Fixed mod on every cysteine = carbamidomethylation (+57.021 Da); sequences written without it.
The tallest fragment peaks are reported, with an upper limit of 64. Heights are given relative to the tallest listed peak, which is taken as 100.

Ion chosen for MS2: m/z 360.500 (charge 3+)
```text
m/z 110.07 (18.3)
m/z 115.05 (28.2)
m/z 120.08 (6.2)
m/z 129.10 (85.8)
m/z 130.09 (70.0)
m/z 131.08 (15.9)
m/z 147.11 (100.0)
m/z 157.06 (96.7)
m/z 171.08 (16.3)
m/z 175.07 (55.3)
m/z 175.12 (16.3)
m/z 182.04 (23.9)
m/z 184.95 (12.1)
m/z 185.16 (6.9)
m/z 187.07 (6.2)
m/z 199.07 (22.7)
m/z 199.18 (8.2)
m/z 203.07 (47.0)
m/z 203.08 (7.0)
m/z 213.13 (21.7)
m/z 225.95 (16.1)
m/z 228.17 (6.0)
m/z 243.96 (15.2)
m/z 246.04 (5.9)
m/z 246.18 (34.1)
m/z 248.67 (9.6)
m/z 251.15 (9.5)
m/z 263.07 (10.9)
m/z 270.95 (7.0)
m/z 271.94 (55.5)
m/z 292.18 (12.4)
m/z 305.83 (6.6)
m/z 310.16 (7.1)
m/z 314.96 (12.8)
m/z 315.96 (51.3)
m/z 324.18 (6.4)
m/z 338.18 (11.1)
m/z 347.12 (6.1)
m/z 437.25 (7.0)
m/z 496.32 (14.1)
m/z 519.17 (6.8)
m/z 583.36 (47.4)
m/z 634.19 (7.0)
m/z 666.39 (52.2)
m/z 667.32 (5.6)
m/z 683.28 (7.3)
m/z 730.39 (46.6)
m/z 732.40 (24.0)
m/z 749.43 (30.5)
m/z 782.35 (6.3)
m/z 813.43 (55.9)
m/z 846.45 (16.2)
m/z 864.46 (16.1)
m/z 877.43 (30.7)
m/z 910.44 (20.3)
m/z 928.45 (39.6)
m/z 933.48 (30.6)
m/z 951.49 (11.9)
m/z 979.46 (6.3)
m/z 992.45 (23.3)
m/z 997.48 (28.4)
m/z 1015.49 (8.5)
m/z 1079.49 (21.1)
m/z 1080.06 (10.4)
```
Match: SDM[Oxidation]M[Oxidation]SHLVK
Estimated confidence: secure, 99%
Competing matches: -
Formula: C43H74N12O16S2
Protein: DNA replication licensing factor MCM5 (MCM5, P33992)
Organism: Homo sapiens
Measured neutral mass: 1078.478 Da
Peak annotations:
110.07	imm. H
129.10	y1-H2O
130.09	y1-NH3
147.11	y1
175.07	a2
203.07	b2
228.17	y2-H2O
246.18	y2
248.67	y4 2+
292.18	y5 2+
338.18	SHL internal
437.25	SHLV internal
496.32	y4
519.17	M[Oxidation]M[Oxidation]SH internal
583.36	y5
666.39	y6-CH4SO
730.39	y6
813.43	y7-CH4SO
877.43	y7
928.45	y8-CH4SO
992.45	y8
1079.49	prec

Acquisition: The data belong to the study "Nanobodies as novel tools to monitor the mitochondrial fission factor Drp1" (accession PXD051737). Sample species: Homo sapiens. Conditions of this sample: strain: U2OS; material: cell lysate pull-down (bound fraction); extract: nanotrap immunoprecipitation. Enzyme: trypsin. Instrument: Q Exactive HF. Fragment m/z values are singly charged equivalents where a charge could be assigned, and as recorded otherwise.